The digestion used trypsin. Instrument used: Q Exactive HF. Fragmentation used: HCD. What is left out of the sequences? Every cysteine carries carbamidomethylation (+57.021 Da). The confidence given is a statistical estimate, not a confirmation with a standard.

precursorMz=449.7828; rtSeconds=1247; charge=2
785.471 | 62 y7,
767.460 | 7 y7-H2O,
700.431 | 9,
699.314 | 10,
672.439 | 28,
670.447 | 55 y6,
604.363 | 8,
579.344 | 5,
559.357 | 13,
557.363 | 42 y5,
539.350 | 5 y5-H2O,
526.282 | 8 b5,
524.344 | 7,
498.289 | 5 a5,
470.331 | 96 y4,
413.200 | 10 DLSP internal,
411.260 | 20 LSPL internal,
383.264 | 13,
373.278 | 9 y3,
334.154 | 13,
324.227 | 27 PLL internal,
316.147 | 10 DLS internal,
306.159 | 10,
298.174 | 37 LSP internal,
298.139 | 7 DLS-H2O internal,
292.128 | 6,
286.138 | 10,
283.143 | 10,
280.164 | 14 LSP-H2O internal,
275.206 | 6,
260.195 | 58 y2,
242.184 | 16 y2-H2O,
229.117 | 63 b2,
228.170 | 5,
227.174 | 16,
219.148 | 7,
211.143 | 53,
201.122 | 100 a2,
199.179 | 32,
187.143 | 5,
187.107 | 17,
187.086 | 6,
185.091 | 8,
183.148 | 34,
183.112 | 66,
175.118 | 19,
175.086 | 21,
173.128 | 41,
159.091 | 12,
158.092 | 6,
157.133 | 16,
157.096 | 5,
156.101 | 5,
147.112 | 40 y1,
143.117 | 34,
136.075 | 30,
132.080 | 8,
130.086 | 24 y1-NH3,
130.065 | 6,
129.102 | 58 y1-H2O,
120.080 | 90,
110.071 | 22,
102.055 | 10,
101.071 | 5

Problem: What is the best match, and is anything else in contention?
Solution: {"LDLSPLLK": "secure, 99%"}

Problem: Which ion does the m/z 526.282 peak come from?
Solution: You are looking at b5 at m/z 526.282, which corresponds to the first 5 residues (LDLSP), charge 1+.

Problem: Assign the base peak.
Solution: It is a2 at m/z 201.122: the first 2 residues (LD), charge 1+, minus CO.

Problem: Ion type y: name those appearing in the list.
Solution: y1, y2, y3, y4, y5, y6 and y7.